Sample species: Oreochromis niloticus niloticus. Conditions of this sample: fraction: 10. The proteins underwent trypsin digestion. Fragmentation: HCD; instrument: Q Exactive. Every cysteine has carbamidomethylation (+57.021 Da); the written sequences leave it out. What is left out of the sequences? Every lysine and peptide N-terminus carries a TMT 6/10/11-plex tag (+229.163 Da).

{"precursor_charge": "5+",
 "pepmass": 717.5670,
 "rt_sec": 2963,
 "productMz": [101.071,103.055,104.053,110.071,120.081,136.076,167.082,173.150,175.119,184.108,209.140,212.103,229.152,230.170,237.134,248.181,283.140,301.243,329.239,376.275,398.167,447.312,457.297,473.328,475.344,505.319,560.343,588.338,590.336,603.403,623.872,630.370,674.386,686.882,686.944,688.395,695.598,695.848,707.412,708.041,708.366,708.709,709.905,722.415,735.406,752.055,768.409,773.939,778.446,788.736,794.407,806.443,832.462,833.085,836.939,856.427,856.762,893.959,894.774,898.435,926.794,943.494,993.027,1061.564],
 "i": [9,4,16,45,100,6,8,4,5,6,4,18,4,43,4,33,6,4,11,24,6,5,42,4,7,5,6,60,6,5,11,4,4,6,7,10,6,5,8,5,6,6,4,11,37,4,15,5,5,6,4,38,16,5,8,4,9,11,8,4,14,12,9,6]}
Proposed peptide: VQMFAPNADQMHVVNHCEGKPTEEK - high
Modified residues: only the fixed ones; Chemical formula: C146[13C]12H250N39[15N]3O46S3; Calculated monoisotopic mass: 3582.7990 Da; Bonds covered: 18 of 24; Source protein: Si:ch211-153b23.5 (si:ch211-153b23.5, A0A669BW90); Residues: 37-61; Organism: Oreochromis niloticus
Peaks accounted for:
376.275: y(1)
505.319: y(2)
832.462: y(5)
623.872: y(7)++
688.395: y(8)++
768.409: y(9)++
836.939: y(10)++
893.959: y(11)++
943.494: y(12)++
993.027: y(13)++
1061.564: y(14)++
708.041: y(14)+++
794.407: y(16)+++
856.427: y(18)+++
926.794: y(20)+++
329.239: b(1)
457.297: b(2)
588.338: b(3)
735.406: b(4)
806.443: b(5)
301.243: a(1)
560.343: a(3)
707.412: a(4)
778.446: a(5)
184.108: int(PN-CO)
209.140: int(HV-CO)
212.103: int(PN)
237.134: int(HV)
283.140: int(APN)
398.167: int(PNAD)
101.071: imm Q
104.053: imm M
110.071: imm H
120.081: imm F
230.170: tag ion
856.762: y(18)+++ isotope